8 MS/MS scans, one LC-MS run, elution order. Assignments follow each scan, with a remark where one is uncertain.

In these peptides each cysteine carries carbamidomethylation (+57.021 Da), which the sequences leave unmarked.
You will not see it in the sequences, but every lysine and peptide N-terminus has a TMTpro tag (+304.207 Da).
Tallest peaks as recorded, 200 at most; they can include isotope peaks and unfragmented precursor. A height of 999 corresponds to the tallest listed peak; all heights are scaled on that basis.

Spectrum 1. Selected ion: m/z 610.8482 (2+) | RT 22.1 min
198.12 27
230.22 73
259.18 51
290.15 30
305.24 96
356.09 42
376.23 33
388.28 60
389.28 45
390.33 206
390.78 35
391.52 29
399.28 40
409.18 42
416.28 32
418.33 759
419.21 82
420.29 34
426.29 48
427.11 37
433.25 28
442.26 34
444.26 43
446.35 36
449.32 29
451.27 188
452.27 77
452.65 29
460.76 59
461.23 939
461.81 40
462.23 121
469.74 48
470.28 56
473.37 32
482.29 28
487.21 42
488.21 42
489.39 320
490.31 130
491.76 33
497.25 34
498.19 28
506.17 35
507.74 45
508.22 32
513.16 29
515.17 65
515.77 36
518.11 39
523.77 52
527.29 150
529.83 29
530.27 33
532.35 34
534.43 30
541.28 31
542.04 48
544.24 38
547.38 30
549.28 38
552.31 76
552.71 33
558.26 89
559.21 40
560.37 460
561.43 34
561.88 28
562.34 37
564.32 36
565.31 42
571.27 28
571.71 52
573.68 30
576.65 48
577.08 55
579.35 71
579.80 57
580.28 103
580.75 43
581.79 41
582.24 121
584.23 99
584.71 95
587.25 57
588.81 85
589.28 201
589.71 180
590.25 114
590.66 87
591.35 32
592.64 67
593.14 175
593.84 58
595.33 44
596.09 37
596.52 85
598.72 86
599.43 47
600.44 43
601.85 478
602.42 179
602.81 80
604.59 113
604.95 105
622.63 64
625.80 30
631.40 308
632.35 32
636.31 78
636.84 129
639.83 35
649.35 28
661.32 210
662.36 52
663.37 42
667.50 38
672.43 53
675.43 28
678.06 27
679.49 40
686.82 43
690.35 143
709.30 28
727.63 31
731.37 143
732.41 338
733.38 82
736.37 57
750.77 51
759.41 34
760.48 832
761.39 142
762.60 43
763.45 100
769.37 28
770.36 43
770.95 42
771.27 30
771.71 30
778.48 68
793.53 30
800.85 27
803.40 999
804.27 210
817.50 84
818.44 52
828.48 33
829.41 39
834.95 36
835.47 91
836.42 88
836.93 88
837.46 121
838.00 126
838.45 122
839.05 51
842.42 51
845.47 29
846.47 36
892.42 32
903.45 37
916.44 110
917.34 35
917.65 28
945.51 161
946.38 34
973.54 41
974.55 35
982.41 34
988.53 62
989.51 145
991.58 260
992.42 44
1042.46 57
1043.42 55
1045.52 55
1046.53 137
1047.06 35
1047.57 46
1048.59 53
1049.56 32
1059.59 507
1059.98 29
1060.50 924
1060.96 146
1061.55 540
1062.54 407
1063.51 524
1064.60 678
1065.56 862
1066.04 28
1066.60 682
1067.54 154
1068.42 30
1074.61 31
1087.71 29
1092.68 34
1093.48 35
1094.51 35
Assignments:
y7	803.40
a2	461.23
b1	418.33
prec-H2O²⁺	601.85
y6	732.41
b2 or y4	489.39
y7 iso1	804.27
a1	390.33
b7	1046.53
y6 iso1	733.38
b1 iso1	419.21
y3	388.28
b3-H2O	599.43
Candidate sequences:
  IAQDTVNR (30%)
  LAQATQER (20%)
  PSTLGANTR (10%)
  something else (40%)
More than one peptide fits the precursor and some of the fragments.
Precursor neutral mass: 1219.682 Da

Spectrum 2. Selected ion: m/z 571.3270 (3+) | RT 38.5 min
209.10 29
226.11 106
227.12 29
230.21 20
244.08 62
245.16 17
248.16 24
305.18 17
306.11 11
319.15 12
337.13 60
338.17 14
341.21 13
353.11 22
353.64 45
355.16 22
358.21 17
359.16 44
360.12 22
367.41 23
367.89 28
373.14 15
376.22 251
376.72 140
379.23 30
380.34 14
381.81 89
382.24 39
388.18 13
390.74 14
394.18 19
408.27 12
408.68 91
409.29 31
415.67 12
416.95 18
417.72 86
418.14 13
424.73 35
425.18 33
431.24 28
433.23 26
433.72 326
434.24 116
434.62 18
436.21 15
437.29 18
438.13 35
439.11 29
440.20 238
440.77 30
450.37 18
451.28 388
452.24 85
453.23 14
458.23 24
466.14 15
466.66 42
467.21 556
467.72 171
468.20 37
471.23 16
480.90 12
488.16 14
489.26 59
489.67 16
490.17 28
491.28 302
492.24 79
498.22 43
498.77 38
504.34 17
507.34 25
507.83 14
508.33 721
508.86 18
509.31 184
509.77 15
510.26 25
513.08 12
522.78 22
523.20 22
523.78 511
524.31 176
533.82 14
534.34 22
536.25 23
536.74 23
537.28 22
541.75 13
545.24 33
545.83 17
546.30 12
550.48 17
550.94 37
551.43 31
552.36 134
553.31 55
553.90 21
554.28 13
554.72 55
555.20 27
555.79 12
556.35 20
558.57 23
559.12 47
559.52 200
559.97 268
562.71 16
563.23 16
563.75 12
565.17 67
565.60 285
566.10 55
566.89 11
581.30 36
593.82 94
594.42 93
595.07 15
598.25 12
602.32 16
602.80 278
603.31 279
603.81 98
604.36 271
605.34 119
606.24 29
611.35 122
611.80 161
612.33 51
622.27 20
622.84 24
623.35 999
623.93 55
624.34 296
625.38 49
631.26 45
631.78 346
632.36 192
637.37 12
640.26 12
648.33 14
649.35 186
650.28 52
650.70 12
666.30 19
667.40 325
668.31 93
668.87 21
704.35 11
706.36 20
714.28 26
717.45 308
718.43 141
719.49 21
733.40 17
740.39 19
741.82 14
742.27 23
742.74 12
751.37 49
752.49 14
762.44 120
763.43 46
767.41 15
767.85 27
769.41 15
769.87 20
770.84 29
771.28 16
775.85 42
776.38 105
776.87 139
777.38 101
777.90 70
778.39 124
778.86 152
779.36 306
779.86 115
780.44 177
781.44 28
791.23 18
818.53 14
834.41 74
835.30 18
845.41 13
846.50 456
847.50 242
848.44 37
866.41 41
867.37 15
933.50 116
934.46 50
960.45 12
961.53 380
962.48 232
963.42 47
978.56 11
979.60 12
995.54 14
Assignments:
y2	508.33
y1	451.28
b7	961.53
b10²⁺	631.78
y2-NH3	491.28
prec-H2O³⁺	565.60
b9²⁺	603.31
b1	376.22
b7 iso1	962.48
b4	632.36
y1-NH3	434.24
y1²⁺	226.11
b9-H2O²⁺	593.82
b6²⁺	417.72
y1 iso1	452.24
y2-NH3 iso1	492.24
y4	751.37
y10²⁺	668.87
y4 iso1	752.49
Candidate sequences:
  AQAGSNQSRGK (50%)
  something else (50%)
Precursor neutral mass: 1710.959 Da

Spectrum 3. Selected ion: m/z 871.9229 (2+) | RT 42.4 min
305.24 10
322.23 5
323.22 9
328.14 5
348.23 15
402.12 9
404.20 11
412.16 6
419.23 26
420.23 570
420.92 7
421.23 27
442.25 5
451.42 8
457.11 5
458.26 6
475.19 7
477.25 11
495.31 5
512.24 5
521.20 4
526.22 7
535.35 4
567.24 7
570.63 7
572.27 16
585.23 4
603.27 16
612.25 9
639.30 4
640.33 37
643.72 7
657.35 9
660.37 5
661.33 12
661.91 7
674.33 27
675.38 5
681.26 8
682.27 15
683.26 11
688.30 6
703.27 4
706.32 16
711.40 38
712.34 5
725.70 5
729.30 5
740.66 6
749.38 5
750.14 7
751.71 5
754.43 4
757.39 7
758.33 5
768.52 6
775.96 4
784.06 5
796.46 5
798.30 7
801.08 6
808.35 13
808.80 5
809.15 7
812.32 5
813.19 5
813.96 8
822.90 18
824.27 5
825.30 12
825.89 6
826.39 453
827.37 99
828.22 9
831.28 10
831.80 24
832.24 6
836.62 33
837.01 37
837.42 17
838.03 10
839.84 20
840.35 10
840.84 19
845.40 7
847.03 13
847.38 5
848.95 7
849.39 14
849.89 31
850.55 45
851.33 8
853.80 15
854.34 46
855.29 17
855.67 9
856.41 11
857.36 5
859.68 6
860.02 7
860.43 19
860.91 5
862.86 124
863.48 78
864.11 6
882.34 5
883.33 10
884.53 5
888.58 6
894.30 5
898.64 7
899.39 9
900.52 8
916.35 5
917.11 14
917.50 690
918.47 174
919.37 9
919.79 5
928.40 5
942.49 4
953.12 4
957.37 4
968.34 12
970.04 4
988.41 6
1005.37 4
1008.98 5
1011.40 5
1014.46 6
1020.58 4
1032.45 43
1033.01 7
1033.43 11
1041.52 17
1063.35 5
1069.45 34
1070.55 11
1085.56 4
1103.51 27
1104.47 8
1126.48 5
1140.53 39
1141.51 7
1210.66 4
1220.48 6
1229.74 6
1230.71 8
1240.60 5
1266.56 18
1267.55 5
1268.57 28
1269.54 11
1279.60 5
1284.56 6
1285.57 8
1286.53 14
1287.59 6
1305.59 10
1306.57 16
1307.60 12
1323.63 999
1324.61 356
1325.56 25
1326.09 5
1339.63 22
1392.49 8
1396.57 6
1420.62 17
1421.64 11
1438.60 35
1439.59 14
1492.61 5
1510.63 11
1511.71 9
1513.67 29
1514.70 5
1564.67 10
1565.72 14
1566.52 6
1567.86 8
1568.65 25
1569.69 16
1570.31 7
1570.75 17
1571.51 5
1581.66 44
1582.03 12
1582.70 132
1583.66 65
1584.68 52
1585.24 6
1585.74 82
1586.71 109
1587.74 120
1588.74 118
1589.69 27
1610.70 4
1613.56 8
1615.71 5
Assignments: no assignments
Candidate sequences: not identified
Precursor neutral mass: 1741.831 Da

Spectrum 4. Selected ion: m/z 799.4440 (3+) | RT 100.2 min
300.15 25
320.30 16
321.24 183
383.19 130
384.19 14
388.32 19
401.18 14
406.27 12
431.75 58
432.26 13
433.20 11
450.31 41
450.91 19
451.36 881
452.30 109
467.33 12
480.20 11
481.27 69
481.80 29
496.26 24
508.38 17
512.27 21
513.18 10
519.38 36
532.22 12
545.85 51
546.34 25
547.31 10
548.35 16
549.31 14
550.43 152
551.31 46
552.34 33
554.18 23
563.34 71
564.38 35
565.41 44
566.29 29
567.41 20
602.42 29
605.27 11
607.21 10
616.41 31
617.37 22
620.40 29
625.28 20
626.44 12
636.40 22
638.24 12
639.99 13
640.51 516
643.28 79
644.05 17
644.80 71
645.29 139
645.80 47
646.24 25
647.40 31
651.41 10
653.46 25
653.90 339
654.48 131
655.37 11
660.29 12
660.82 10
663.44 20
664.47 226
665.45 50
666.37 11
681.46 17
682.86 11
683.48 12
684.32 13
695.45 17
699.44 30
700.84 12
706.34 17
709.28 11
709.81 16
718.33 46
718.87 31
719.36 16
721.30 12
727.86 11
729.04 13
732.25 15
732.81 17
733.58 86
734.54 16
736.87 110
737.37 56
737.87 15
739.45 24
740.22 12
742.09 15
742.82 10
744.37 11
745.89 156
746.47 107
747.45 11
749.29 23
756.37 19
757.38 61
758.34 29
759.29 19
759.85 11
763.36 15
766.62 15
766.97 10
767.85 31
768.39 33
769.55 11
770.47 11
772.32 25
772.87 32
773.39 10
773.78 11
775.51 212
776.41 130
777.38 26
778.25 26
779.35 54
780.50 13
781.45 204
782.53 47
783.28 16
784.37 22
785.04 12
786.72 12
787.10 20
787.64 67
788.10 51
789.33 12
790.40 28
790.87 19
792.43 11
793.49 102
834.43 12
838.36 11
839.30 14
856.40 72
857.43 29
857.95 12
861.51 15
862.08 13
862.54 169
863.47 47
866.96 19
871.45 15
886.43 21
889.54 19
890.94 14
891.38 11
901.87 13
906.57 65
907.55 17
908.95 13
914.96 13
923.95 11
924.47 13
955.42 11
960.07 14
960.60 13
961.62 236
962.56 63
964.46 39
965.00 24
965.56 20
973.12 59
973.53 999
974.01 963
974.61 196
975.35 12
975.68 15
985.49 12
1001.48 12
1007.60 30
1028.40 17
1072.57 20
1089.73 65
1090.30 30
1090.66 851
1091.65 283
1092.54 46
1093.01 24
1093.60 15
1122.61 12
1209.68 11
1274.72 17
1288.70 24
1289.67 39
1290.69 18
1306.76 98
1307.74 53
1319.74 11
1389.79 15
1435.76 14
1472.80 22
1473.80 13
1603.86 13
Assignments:
b15²⁺	973.53
y1	451.36
b7	1090.66
y9²⁺	653.90
b7 iso1	1091.65
b6	961.62
y3	664.47
y4-H2O	775.51
b5	862.54
b11²⁺	745.89
y2	550.43
y9-NH3²⁺ or y9-H2O²⁺	645.29
y4-H2O iso1	776.41
b11-H2O²⁺	736.87
y1 iso1	452.30
y4	793.49
y9	1306.76
b4	733.58
y5	906.57
b6 iso1	962.56
y9 iso1	1307.74
y3 iso1	665.45
b5 iso1	863.47
y2 iso1	551.31
b2	519.38
y3-NH3	647.40
y6	1007.60
b3-H2O	602.42
b3	620.40
y9-H2O	1288.70
b11-H2O	1472.80
y5 iso1	907.55
b4 iso1	734.54
b11-H2O iso1	1473.80
Candidate sequences:
  TITLEVEPSDTIENVK (90%)
PTMs: only the fixed ones | Calculated monoisotopic mass: 2395.3343 Da | Precursor error: -10.1 ppm | Precursor neutral mass: 2395.310 Da

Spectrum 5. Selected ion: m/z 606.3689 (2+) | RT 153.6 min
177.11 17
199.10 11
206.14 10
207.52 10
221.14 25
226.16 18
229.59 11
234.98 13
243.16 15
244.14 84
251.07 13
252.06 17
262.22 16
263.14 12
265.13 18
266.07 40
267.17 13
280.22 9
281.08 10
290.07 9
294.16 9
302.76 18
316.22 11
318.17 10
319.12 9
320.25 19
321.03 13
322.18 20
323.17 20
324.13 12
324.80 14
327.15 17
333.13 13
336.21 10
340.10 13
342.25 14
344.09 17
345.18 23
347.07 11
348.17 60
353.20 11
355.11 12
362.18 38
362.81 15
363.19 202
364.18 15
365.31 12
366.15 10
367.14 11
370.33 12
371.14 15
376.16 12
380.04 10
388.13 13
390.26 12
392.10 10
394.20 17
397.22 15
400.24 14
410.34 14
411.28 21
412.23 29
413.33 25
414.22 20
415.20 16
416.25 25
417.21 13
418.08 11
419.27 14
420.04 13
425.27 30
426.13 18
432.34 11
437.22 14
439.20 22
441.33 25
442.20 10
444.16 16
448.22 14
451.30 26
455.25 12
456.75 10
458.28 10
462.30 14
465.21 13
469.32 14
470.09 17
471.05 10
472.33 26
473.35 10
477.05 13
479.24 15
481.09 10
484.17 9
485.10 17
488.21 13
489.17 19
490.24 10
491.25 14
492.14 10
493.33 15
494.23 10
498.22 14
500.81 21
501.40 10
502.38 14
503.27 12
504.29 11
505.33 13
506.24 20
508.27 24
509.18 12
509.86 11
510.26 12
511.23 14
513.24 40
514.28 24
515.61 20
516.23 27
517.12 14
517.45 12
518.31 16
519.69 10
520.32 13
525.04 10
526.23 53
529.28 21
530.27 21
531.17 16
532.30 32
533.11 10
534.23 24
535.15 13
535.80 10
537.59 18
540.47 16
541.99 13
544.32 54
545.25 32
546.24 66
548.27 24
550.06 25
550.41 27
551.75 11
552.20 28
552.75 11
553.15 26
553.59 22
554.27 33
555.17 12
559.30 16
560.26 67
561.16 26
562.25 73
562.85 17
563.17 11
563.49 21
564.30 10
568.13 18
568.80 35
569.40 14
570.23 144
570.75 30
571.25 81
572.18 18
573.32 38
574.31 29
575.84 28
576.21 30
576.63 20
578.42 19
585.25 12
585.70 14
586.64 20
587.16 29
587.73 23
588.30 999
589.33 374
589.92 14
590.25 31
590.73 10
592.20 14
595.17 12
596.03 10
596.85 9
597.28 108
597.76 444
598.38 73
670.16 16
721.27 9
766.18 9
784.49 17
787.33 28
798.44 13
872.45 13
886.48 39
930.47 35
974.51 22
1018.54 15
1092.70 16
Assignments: no assignments
Candidate sequences: no confident match
Precursor neutral mass: 1210.723 Da

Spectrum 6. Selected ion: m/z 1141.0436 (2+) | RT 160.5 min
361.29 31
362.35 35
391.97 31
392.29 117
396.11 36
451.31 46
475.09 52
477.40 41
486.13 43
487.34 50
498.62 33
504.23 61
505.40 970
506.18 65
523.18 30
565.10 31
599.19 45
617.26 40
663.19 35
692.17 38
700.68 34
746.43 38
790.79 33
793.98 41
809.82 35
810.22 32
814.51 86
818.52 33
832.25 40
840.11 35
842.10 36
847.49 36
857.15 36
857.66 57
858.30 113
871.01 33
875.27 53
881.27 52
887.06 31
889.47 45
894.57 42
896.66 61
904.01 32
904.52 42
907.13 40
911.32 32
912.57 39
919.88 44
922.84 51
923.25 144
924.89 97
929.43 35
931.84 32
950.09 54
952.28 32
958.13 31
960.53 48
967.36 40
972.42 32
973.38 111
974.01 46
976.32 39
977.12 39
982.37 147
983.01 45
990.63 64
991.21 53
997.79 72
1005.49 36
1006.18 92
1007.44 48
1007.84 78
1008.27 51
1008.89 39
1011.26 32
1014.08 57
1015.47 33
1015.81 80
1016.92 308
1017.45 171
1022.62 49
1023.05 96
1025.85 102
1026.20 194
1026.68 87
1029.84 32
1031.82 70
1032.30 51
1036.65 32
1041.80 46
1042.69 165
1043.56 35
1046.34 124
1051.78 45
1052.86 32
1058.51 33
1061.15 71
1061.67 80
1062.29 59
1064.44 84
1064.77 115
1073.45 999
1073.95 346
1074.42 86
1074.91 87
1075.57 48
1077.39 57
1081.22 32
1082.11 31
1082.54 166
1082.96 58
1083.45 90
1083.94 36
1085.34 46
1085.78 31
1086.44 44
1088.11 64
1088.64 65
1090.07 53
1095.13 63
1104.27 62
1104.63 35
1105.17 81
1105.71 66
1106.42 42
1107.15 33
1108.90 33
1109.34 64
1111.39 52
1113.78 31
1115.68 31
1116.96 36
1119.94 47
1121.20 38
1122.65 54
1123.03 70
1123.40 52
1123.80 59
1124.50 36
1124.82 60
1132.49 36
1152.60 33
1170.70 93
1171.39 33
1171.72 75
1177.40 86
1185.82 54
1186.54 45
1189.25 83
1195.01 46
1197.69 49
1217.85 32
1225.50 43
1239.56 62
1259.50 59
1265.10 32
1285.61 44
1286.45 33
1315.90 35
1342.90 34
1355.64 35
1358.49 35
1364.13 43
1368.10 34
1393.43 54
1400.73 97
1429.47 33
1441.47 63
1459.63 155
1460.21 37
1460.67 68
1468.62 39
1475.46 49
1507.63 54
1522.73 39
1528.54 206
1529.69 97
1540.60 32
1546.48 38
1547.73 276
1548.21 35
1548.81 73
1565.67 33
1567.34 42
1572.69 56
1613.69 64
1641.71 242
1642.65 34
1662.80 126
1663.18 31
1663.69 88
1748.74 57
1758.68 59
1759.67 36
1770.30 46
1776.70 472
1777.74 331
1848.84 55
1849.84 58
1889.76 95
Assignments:
b2	505.40
y15	1776.70
y15 iso1	1777.74
b11	1547.73
b7	1042.69
b12	1662.80
b1	392.29
b10	1400.73
y16	1889.76
b8	1170.70
b5	814.51
y10	1239.56
b13 iso1	1849.84
b13	1848.84
b2-H2O	487.34
b9	1285.61
a2	477.40
b6	929.43
b7 iso1	1043.56
b9 iso1	1286.45
y13-NH3	1565.67
Candidate sequences:
  SLPPDDIQDDFDWDSIV (98%)
PTMs: only the fixed ones | Calculated monoisotopic mass: 2280.0759 Da | Precursor error: -1.4 ppm | Precursor neutral mass: 2280.073 Da

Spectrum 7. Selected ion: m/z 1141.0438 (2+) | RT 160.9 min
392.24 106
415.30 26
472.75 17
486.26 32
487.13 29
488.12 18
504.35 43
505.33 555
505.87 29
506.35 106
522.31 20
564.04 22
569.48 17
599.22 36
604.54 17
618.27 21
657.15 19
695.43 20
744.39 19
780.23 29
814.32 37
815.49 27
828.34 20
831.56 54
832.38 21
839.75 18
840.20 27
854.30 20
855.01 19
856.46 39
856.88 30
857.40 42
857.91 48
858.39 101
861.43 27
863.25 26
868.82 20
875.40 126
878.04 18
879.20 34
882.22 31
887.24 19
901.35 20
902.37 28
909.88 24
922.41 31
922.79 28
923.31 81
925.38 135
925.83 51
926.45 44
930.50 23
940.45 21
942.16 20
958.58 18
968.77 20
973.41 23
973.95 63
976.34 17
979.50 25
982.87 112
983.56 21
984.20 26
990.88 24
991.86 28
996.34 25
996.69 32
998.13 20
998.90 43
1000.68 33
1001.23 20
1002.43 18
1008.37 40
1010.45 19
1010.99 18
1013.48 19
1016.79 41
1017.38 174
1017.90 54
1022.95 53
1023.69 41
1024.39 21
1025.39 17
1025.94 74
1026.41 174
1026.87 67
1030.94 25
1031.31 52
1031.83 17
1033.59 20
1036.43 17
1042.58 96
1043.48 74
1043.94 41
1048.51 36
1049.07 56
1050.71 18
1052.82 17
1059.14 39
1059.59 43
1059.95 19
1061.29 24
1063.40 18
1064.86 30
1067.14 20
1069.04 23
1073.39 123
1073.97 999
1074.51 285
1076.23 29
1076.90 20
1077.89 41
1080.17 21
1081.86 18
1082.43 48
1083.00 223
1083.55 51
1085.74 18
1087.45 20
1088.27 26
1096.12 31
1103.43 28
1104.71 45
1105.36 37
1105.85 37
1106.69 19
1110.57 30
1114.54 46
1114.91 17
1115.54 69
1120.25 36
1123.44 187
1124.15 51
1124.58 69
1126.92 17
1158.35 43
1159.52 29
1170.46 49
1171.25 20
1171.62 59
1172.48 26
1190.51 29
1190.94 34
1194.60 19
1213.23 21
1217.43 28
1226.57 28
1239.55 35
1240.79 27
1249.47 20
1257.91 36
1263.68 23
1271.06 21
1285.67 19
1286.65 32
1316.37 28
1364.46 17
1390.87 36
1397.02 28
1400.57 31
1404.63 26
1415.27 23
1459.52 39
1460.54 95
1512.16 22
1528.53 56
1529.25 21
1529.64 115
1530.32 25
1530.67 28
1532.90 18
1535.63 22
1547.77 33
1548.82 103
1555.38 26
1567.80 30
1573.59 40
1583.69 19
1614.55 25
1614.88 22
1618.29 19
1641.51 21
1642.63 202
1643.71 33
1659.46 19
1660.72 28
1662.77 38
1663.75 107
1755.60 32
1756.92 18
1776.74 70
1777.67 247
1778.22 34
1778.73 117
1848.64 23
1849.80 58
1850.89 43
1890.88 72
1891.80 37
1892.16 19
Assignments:
b2	505.33
b11-H2O	1529.64
b1	392.24
b7	1042.58
b7 iso1	1043.48
y15	1776.74
b5	814.32
y10	1239.55
b11	1547.77
b10	1400.57
y8	996.34
Candidate sequences:
  SLPPDDIQDDFDWDSIV (90%)
PTMs: only the fixed ones | Calculated monoisotopic mass: 2280.0759 Da | Precursor error: -1.2 ppm | Precursor neutral mass: 2280.073 Da

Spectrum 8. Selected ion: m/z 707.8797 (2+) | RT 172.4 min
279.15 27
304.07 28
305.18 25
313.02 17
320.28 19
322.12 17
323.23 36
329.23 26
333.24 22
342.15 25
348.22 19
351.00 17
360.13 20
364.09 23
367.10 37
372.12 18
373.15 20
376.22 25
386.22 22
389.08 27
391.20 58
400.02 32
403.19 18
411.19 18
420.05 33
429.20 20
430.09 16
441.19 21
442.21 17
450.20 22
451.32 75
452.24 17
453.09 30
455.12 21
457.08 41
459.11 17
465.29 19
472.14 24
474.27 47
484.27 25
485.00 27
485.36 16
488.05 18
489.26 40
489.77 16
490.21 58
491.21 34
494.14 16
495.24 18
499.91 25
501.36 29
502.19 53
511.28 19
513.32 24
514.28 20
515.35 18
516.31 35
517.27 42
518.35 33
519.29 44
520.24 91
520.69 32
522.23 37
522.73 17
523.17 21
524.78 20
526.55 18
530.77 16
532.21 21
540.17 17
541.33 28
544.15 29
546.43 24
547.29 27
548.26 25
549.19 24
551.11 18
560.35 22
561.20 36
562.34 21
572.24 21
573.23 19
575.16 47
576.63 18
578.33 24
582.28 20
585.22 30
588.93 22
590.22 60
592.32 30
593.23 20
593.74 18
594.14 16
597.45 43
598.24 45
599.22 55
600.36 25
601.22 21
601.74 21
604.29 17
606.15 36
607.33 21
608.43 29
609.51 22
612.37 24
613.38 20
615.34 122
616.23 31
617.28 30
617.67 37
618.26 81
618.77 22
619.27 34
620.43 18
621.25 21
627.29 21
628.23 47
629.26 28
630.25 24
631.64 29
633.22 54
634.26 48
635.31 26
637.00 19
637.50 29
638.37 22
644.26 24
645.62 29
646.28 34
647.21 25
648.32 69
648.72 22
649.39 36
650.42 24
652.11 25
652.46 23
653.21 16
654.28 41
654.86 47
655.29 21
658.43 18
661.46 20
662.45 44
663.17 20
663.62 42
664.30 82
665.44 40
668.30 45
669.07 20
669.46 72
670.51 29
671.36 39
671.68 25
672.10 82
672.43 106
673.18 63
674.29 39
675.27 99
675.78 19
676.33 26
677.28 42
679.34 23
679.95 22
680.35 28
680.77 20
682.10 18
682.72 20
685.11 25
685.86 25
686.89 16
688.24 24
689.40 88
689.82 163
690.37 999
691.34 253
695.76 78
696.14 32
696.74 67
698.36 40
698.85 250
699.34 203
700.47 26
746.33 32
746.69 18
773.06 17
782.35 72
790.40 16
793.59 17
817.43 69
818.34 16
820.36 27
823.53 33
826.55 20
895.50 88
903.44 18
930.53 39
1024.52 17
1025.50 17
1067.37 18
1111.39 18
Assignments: no assignments
Candidate sequences: not identified
Precursor neutral mass: 1413.745 Da

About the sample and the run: Source species: Homo sapiens. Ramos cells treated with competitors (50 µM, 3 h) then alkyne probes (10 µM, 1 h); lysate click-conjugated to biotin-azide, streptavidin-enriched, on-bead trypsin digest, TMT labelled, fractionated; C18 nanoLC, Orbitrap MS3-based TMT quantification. The sample: strain: Ramos; material: cells; extract: streptavidin enrichment of probe-labelled proteins (protein-directed ABPP); method: TMT multiplex, MS3, Orbitrap; multiplexed conditions: DMSO or competitors FWG-1A, FWG-1B, FWG-2A, FWG-2B (50 µM, 3 h) followed by alkyne probes FWG-3A, FWG-3B, FWG-4A, FWG-4B (10 µM, 1 h); fraction: 05. The digestion used trypsin. Fragmentation = CID. MS2 resolution: low (0.5 m/z tolerance).